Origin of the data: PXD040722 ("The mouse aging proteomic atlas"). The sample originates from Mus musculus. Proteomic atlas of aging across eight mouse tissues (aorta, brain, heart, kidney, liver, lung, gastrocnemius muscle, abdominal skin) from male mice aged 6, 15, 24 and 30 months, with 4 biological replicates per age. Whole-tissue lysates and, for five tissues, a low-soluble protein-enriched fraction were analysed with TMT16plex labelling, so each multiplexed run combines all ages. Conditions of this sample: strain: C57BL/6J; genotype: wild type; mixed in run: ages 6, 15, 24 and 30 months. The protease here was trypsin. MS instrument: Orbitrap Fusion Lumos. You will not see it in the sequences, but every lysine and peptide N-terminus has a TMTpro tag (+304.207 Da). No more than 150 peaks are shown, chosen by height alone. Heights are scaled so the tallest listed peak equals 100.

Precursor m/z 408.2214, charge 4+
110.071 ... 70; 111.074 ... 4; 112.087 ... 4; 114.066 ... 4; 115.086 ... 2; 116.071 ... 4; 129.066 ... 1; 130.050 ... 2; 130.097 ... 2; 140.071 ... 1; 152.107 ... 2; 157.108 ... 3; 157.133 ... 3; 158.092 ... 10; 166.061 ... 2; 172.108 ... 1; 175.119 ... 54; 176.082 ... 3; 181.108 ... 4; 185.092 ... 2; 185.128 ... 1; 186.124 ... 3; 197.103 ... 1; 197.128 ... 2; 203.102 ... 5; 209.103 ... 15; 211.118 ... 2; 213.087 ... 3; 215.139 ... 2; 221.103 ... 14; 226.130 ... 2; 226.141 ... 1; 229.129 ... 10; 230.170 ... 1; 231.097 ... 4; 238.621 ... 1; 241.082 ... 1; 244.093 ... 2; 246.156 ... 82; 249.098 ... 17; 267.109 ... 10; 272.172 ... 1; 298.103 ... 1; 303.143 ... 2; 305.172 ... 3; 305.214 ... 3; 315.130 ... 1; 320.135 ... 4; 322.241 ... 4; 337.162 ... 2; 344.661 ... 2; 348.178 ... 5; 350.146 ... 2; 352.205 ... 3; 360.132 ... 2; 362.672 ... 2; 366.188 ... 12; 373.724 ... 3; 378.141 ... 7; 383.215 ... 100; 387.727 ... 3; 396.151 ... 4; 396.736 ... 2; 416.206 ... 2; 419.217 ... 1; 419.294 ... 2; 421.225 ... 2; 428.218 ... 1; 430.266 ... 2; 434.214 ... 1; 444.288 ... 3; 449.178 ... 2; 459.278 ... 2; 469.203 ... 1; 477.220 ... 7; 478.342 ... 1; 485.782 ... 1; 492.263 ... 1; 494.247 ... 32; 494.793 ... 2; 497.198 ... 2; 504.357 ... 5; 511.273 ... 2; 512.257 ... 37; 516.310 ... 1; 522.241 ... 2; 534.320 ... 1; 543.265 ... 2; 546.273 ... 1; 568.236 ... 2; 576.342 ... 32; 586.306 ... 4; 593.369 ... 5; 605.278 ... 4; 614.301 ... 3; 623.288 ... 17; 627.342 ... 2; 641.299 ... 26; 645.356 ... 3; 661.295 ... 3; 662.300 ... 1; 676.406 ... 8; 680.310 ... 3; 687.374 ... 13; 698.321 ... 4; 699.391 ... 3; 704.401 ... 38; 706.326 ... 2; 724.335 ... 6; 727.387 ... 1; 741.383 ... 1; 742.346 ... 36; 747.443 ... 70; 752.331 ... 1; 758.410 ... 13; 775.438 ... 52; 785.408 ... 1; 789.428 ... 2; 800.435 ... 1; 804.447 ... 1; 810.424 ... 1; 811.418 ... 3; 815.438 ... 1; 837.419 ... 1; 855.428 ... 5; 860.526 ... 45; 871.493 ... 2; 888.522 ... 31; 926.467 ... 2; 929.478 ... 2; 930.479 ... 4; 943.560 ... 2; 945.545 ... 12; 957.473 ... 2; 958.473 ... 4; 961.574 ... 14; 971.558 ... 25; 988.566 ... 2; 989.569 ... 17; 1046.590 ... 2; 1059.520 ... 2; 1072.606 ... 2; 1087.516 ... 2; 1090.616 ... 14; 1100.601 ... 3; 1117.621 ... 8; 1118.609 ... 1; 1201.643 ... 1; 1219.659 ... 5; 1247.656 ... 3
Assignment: RDQALTEEHAR
Probability correct: 99%
Modified residues: only the fixed ones
Chemical formula: C61[13C]7H113N21[15N]2O23
Precursor error: +0.6 ppm
Matched intensity: 81%
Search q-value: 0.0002
Protein match: Alpha-actinin-1 (Actn1, Q7TPR4)
Position in protein: 614-624
Observed mass: 1628.856 Da
Order taken from the database: R1-D2
Ions assigned: 110.071 (imm. H); 111.074 (imm. H iso1); 112.087 (imm. R-NH3); 157.108 (y1-H2O); 157.133 (int(AL-CO)); 158.092 (y1-NH3); 175.119 (y1); 181.108 (int(HA-CO)); 185.128 (int(AL)); 197.128 (int(LT-H2O)); 203.102 (int(TE-CO)); 209.103 (int(HA)); 213.087 (int(TE-H2O)); 215.139 (int(LT)); 229.129 (y2-NH3); 231.097 (int(TE)); 244.093 (int(DQ)); 246.156 (y2); 249.098 (int(EH-H2O)); 267.109 (int(EH)); 305.214 (cleaved tag); 315.130 (int(DQA)); 362.672 (y6-H2O(2+)); 366.188 (y3-NH3); 378.141 (int(EEH-H2O)); 383.215 (y3); 396.151 (int(EEH)); 419.217 (y7-H2O(2+)); 428.218 (y7(2+)); 494.247 (y4-H2O); 497.198 (int(TEEH)); 512.257 (y4); 576.342 (b2); 623.288 (y5-H2O); 641.299 (y5); 676.406 (a3); 687.374 (b3-NH3); 704.401 (b3); 724.335 (y6-H2O); 742.346 (y6); 747.443 (a4); 758.410 (b4-NH3); 775.438 (b4); 815.438 (parent(2+)); 837.419 (y7-H2O); 855.428 (y7); 860.526 (a5); 871.493 (b5-NH3); 888.522 (b5); 926.467 (y8); 961.574 (a6); 971.558 (b6-H2O); 989.569 (b6); 1090.616 (a7); 1100.601 (b7-H2O); 1118.609 (b7); 1219.659 (a8); 1247.656 (b8)